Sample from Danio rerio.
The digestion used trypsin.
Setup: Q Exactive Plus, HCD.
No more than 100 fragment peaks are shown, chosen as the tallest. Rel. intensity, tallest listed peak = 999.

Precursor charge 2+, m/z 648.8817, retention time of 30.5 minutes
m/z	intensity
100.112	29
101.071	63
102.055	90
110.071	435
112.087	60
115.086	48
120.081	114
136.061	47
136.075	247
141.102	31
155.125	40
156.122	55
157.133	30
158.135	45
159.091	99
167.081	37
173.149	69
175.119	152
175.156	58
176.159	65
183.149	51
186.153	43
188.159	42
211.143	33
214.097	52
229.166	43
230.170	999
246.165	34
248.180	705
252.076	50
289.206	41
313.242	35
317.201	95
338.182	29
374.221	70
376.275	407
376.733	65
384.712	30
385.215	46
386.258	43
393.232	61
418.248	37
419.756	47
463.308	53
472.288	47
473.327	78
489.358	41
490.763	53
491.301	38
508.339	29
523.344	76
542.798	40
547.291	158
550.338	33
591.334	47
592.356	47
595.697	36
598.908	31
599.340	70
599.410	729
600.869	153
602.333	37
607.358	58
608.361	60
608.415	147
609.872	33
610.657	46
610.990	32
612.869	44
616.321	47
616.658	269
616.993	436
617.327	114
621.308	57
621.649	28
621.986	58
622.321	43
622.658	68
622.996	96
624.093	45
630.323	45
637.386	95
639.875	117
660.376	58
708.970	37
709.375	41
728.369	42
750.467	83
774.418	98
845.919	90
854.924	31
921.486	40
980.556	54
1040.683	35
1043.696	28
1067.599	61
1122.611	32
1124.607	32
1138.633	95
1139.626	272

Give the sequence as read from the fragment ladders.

The neutral mass calculated from the precursor m/z 648.8817 and charge 2+ is 1295.749 Da.

We read the y series from the C-terminus, starting from water plus a proton (19.018):
y1 376.275: +357.257 = K(+229.16)
y2 523.344: +147.069 = F
y3 637.386: +114.042 = N
y4 750.467: +113.081 = L/I
y6 980.556: +230.089 = a gap, perhaps E + T, or M + V
From the final y ion to the full peptide (MH+): 316.20 = S with the terminal +229.16

b ladder from the N-terminus, baseline proton = 1.007:
b1 317.201: +316.194 = S with the terminal +229.16
b2 418.248: +101.047 = T
b3 547.291: +129.043 = E
b4 660.376: +113.085 = L/I
b5 774.418: +114.042 = N
b6 921.486: +147.068 = F
How far from the last b ion to MH+ minus water? 357.26 = K(+229.16)

The matched sequence, [TMT6plex]-STEINFK[TMT6plex], has a theoretical mass of 1295.749 Da. The steps do not tell L from I, so the letters chosen there are not shown by the ladders.

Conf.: 99%
Peak assignments:
230.17 tag ion
376.28 y1
547.29 b3
639.88 prec-H2O++
120.08 imm F
774.42 b5
637.39 y3
317.20 b1
102.06 imm E
750.47 y4
523.34 y2
660.38 b4
980.56 y6
289.21 a1
921.49 b6
418.25 b2